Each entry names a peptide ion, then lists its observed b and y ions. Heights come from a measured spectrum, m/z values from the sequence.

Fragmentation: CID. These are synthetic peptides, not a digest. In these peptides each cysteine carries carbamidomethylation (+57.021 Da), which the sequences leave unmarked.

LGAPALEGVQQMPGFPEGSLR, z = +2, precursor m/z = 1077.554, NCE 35
(432.257 : 50) y4+
(523.324 : 20) b6+
(652.366 : 40) b7+
(658.352 : 420) y6+
(805.420 : 40) y7+
(808.456 : 70) b9+
(862.442 : 50) y8+
(872.938 : 10) y16++
(936.515 : 80) b10+
(956.983 : 320) y18++
(959.495 : 999) y9+
(992.501 : 60) y19++
(1064.573 : 90) b11+
(1090.535 : 220) y10+
(1195.614 : 490) b12+
(1218.594 : 120) y11+
(1292.667 : 20) b13+
(1346.652 : 160) y12+
(1349.688 : 20) b14+
(1445.721 : 20) y13+
(1496.757 : 280) b15+
(1502.742 : 160) y14+
(1631.785 : 60) y15+
(1722.852 : 30) b17+
(1744.869 : 20) y16+
(1979.990 : 20) b20+

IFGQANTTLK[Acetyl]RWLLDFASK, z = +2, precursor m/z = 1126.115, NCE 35
(446.240 : 30) b4+
(452.250 : 679) y4+
(517.277 : 50) b5+
(558.806 : 20) b10++
(567.277 : 270) y5+
(568.317 : 80) y9++
(631.320 : 10) b6+
(636.857 : 40) b11++
(653.369 : 20) y10++
(680.361 : 260) y6+
(729.896 : 40) b12++
(732.367 : 20) b7+
(760.435 : 50) y12++
(786.438 : 40) b13++
(793.445 : 170) y7+
(810.959 : 30) y13++
(833.415 : 60) b8+
(842.980 : 40) b14++
(867.981 : 50) y14++
(900.494 : 160) b15++
(903.499 : 200) y15++
(946.499 : 30) b9+
(967.528 : 100) y16++
(974.028 : 110) b16++
(979.525 : 300) y8+
(996.039 : 430) y17++
(1009.547 : 100) b17++
(1053.062 : 300) b18++
(1069.573 : 250) y18++
(1135.626 : 100) y9+
(1272.706 : 360) b11+
(1305.731 : 140) y10+
(1418.815 : 90) y11+
(1458.785 : 220) b12+
(1519.863 : 80) y12+
(1571.869 : 440) b13+
(1620.911 : 80) y13+
(1684.953 : 380) b14+
(1734.954 : 70) y14+
(1799.980 : 999) b15+
(1805.991 : 50) y15+
(1947.049 : 110) b16+
(1991.071 : 20) y17+

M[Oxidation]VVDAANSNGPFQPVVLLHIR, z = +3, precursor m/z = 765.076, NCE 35
(247.111 : 83) b2+
(288.203 : 42) y2+
(326.219 : 31) y5++
(346.180 : 208) b3+
(375.753 : 31) y6++
(425.262 : 104) y3+
(461.206 : 104) b4+
(473.813 : 104) y8++
(532.244 : 125) b5+
(537.843 : 94) y9++
(538.346 : 94) y4+
(603.281 : 146) b6+
(611.377 : 31) y10++
(651.430 : 177) y5+
(659.903 : 146) y11++
(688.414 : 270) y12++
(717.324 : 135) b7+
(745.436 : 270) y13++
(750.498 : 229) y6+
(788.952 : 104) y14++
(804.356 : 52) b8+
(845.973 : 323) y15++
(849.567 : 42) y7+
(881.492 : 489) y16++
(917.010 : 260) y17++
(918.399 : 187) b9+
(946.620 : 312) y8+
(974.524 : 937) y18++
(975.420 : 406) b10+
(1003.512 : 42) b19++
(1024.058 : 999) y19++
(1072.473 : 21) b11+
(1073.592 : 73) y20++
(1074.678 : 125) y9+
(1219.541 : 21) b12+
(1318.799 : 42) y11+
(1347.600 : 31) b13+

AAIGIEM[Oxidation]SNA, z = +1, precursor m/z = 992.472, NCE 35
(426.271 : 40) b5+
(438.165 : 150) y4+
(555.314 : 180) b6+
(567.208 : 240) y5+
(680.292 : 50) y6+
(702.349 : 519) b7+
(737.313 : 559) y7+
(789.381 : 330) b8+
(850.398 : 999) y8+
(903.424 : 759) b9+
(921.435 : 80) y9+

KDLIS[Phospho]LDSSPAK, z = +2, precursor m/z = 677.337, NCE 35
(218.150 : 50) y2+
(244.129 : 350) b2+
(302.650 : 20) y6++
(315.203 : 340) y3+
(357.213 : 280) b3+
(359.193 : 100) y7++
(375.694 : 70) b6++
(402.235 : 250) y4+
(433.207 : 170) b7++
(442.692 : 80) y8++
(470.297 : 500) b4+
(476.723 : 160) b8++
(489.267 : 999) y5+
(499.234 : 50) y9++
(520.239 : 240) b9++
(555.776 : 360) y10++
(568.765 : 40) b10++
(604.294 : 230) y6+
(613.289 : 579) y11++
(637.296 : 250) b5+
(717.378 : 260) y7+
(750.380 : 40) b6+
(865.407 : 310) b7+
(884.376 : 390) y8+
(952.439 : 80) b8+
(997.460 : 120) y9+
(1039.471 : 130) b9+
(1110.544 : 280) y10+
(1207.561 : 60) b11+
(1225.571 : 220) y11+

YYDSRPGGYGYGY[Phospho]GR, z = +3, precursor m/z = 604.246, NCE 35
(327.134 : 90) b2+
(348.131 : 20) y5++
(376.642 : 10) y6++
(442.161 : 40) b3+
(458.173 : 20) y7++
(475.170 : 20) y3+
(530.230 : 50) b9++
(532.192 : 140) y4+
(558.741 : 60) b10++
(563.721 : 120) y10++
(640.273 : 100) b11++
(641.772 : 30) y11++
(668.783 : 10) b12++
(685.294 : 320) b5+
(695.255 : 30) y5+
(742.801 : 999) y13++
(752.276 : 50) y6+
(824.333 : 230) y14++
(896.390 : 10) b8+
(1059.453 : 10) b9+
(1116.474 : 20) b10+
(1126.435 : 10) y10+

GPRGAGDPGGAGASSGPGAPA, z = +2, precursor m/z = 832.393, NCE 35
(258.145 : 20) y3+
(496.263 : 20) b6+
(554.760 : 20) b14++
(598.276 : 30) b15++
(611.290 : 260) b7+
(643.305 : 10) y8+
(675.313 : 50) b17++
(703.824 : 90) b18++
(708.342 : 999) b8+
(714.342 : 20) y9+
(739.343 : 849) b19++
(755.356 : 60) y19++
(765.364 : 90) b9+
(771.363 : 50) y10+
(787.869 : 200) b20++
(803.882 : 10) y20++
(822.385 : 70) b10+
(893.422 : 30) b11+
(956.443 : 709) y13+
(1021.481 : 10) b13+
(1053.496 : 230) y14+
(1195.545 : 10) b15+
(1349.619 : 20) b17+
(1406.641 : 20) b18+
(1477.678 : 200) b19+

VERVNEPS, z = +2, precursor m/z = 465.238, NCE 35
(203.103 : 629) y2+
(229.118 : 50) b2+
(242.648 : 10) b4++
(332.145 : 50) y3+
(364.190 : 40) b6++
(385.219 : 50) b3+
(412.717 : 539) b7++
(446.188 : 40) y4+
(484.288 : 60) b4+
(545.257 : 20) y5+
(598.331 : 160) b5+
(701.358 : 80) y6+
(727.373 : 999) b6+
(830.400 : 10) y7+

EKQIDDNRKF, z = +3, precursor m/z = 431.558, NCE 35
(282.666 : 999) y4++
(340.180 : 888) y5++
(422.196 : 222) b7++
(454.235 : 111) y7++
(518.265 : 333) y8++
(564.325 : 222) y4+